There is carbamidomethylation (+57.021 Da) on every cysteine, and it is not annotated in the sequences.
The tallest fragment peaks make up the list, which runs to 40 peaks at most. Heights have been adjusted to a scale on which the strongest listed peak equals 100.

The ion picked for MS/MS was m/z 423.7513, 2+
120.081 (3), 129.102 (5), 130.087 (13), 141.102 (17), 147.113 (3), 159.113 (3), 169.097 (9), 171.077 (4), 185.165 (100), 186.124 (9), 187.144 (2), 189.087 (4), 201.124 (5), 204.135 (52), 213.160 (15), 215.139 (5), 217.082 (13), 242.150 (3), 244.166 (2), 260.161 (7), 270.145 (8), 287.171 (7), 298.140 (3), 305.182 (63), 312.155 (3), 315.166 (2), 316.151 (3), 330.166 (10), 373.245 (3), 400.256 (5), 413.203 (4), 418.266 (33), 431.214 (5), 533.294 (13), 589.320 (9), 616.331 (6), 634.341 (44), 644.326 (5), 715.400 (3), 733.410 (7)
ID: IVESGTLK, 0.98
Modifications: none
Formula: C37H67N9O13
Monoisotopic mass: 845.4858 Da
Precursor mass error: +2.6 ppm
Explained intensity: 53%
Bonds covered: 4 of 7
Precursor neutral mass: 845.488 Da
Residues the ladder does not order: E3-S4, G5-L7
Fragment annotation: y1 = 147.113 | y4 = 418.266 | y6 = 634.341 | y7 = 733.410 | b2 = 213.160 | y1-H2O = 129.102 | y1-NH3 = 130.087 | y4-H2O = 400.256 | y4-NH3^2+ = 201.124 | y6-H2O = 616.331 | y7-H2O = 715.400 | a2 = 185.165 | internal TL-CO = 187.144 | internal ES-CO = 189.087 | internal TL = 215.139 | internal ES = 217.082 | internal VES-H2O = 298.140 | internal VES = 316.151

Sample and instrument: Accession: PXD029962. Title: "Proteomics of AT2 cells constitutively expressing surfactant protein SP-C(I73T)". organism=Mus musculus. Digest: trypsin. Spectra from Q Exactive HF, fragmentation method HCD.